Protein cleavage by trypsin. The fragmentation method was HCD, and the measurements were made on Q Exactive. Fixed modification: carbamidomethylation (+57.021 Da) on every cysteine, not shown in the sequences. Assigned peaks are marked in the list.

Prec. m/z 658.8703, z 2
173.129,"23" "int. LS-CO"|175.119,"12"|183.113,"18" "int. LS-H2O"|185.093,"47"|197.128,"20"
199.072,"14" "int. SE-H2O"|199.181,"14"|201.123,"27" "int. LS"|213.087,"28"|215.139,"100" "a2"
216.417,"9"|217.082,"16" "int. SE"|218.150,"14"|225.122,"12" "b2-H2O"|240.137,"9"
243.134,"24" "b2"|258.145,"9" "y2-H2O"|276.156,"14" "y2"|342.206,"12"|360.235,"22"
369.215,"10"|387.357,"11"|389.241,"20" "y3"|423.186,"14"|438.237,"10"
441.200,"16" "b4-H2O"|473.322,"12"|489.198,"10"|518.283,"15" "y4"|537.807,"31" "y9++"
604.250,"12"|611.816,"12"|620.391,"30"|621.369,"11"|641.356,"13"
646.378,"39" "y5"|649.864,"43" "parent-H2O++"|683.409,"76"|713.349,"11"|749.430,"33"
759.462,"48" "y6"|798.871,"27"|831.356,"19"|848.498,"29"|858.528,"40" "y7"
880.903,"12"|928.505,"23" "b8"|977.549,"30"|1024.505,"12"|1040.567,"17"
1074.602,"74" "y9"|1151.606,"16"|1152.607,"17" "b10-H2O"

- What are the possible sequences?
  * ELSEVLKEIEK	0.99